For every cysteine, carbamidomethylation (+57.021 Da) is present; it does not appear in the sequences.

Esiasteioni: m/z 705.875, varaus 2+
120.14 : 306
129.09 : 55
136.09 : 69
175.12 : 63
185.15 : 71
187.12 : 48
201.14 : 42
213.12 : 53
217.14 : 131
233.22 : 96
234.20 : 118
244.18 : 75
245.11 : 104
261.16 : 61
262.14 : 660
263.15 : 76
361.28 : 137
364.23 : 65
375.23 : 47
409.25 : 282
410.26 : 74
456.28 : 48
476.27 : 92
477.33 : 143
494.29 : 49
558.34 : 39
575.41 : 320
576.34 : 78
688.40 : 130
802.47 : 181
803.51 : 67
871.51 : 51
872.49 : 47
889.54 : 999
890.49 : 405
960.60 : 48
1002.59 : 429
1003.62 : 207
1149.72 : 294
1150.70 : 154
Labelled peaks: y1 (175.12), y3 (361.28), y4 (476.27), y5 (575.41), y6 (688.40), y7 (802.47), y8 (889.54), y9 (1002.59), y10 (1149.72), b2 (262.14), b3 (409.25), y5-17 (558.34), y8-18 (871.51), b2-18 (244.18), b2-17 (245.11), a2 (234.20), a4 (494.29), b3 iso1 (410.26), y5 iso1 (576.34), y7 iso1 (803.51), y8 iso1 (890.49), y9 iso1 (1003.62), y10 iso1 (1150.70)
Peptide call: FNFISNIVDSVR - 0.99
Modified residues: none | Theoretical neutral mass: 1409.7303 Da | Matched intensity: 78% | Bonds covered: 9 of 11 | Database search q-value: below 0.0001 | From protein: UDP-N-acetylglucosamine 2-epimerase domain-containing protein (Nmar_0147, A9A1S6) | Protein positions: 18-29 | Protein's organism: Nitrosopumilus maritimus | Order not fixed by the main ion series: F1-N2, S10-V11

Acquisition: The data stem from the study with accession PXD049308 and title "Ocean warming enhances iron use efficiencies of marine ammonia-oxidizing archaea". Source organism: Nitrosopumilus maritimus SCM1. Sample details: strain: SCM1; material: whole cells; medium: trace metal clean medium with 1 mM ammonia. Digestion: trypsin. The instrument used was Orbitrap Fusion. Low-resolution MS/MS; allow 0.5 m/z on fragment masses.